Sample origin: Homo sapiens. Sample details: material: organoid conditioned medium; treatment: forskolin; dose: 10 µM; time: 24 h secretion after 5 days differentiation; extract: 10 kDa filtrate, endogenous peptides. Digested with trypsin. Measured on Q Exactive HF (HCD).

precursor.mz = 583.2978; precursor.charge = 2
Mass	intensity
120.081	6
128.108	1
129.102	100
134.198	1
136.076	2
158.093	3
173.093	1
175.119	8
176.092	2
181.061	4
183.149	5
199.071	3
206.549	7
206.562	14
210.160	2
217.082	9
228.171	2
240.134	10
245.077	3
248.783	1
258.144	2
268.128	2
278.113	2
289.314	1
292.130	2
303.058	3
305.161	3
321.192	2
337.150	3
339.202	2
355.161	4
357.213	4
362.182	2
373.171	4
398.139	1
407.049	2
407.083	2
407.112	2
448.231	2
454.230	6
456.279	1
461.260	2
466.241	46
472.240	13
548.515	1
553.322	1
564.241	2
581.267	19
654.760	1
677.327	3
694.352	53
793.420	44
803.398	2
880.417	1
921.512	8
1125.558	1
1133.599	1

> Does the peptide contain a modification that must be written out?
None.

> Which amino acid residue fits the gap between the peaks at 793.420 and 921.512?
The difference is 128.092, which corresponds to lysine (K), residue mass 128.095.

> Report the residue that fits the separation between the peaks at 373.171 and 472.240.
The gap is 99.069, which matches valine (V), residue mass 99.068.

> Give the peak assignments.
Imm-F 120.081
y1-NH3 158.093
y1 175.119
a2 217.082
int(KV) 228.171
int(EK-H2O) 240.134
b2 245.077
int(EK) 258.144
int(SGF) 292.130
y2-NH3 305.161
int(EKV-H2O) 339.202
b3-H2O 355.161
int(EKV) 357.213
y3-NH3 362.182
b3 373.171
y4-H2O 448.231
b4-H2O 454.230
int(KVLD) 456.279
y8 2+ 461.260
y4 466.241
b4 472.240
y5-NH3 564.241
y5 581.267
y6-NH3 677.327
y6 694.352
y7 793.420
y8 921.512

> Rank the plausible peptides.
  DEKVLDSGFR (secure)